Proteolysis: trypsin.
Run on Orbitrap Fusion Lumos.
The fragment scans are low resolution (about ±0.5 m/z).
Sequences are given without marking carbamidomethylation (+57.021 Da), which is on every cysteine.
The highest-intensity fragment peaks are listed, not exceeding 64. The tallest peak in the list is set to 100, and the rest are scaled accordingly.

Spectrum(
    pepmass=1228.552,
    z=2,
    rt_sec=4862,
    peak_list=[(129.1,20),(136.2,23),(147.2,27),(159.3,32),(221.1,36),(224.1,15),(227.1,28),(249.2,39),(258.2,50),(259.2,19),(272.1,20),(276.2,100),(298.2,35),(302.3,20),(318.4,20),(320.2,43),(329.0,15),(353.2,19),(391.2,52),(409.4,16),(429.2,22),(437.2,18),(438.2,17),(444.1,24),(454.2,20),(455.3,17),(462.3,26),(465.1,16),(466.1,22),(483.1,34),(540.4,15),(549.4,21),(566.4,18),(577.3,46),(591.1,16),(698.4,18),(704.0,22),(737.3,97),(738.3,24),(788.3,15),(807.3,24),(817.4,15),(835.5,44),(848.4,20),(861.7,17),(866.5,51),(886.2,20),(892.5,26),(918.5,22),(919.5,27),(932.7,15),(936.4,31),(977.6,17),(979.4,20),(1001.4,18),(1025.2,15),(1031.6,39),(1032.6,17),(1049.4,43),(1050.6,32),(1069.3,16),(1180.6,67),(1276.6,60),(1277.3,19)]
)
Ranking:
1. TFAYTNHTLMPEALECWDEK (0.99)
Elemental formula: C109H158N26O35S2 | Calculated monoisotopic mass: 2455.0824 Da | Cleavages seen: 14 of 19 | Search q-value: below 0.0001 | Neutral mass: 2455.089 Da | Order not fixed by the main ion series: T1-F2, Y4-N6, P11-A13
Ion assignments:
129.1 y1-18
136.2 immonium Y
147.2 y1
159.3 immonium W
221.1 a2
249.2 b2
258.2 y2-18
276.2 y2
302.3 b3-18
320.2 b3
391.2 y3
566.4 b5-18
577.3 y4
698.4 b6
737.3 y5
738.3 y5 isotope
807.3 a7
817.4 b7-18
835.5 b7
848.4 y6-18
866.5 y6
918.5 b8-18
919.5 b8-17
936.4 b8
979.4 y7
1031.6 b9-18
1049.4 b9
1069.3 y17^2+
1180.6 b10
1276.6 y10